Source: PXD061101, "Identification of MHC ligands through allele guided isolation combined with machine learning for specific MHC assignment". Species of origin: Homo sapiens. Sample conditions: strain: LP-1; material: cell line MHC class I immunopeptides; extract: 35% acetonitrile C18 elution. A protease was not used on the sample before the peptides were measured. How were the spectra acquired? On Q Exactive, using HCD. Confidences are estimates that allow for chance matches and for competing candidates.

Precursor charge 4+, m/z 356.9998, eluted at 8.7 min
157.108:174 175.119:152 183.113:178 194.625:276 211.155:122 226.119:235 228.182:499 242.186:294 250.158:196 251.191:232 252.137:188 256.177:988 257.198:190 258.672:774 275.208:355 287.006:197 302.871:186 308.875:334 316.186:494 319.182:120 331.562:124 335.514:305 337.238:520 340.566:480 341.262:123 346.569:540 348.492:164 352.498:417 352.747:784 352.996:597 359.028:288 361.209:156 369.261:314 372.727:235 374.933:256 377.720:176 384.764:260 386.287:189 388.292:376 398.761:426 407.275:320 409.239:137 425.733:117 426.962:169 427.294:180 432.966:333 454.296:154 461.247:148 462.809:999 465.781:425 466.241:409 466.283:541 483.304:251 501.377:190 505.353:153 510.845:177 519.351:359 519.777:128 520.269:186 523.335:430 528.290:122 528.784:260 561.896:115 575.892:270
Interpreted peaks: 275.21 y2 +KK | 388.29 y3 +I | 501.38 y4 +L | 251.19 y4^2 | 398.76 b6^2 | 462.81 b7^2 +K | 308.88 b7^3 | 519.35 b8^2 +L | 346.57 b8^3 | 575.89 b9^2 +I | 426.96 b10^3 +K | 257.20 y2-H2O | 427.29 y7-H2O^2 | 454.30 b7-NH3^2 | 352.50 prec-H2O^4 | 352.75 prec-NH3^4 | 353.00 prec-NH3^4 13C
Suggested sequence: RIRKLEKLIKK
Confidence in the match: high
Modified residues: none | Molecular formula: C65H125N21O14 | Calculated monoisotopic mass: 1423.9715 Da | Precursor mass error: -1.0 ppm | Bonds covered: 5 of 10 | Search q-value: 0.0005 | From protein: Vacuolar protein sorting-associated protein 53 homolog (VPS53, Q5VIR6) | Organism: Homo sapiens | Neutral mass: 1423.970 Da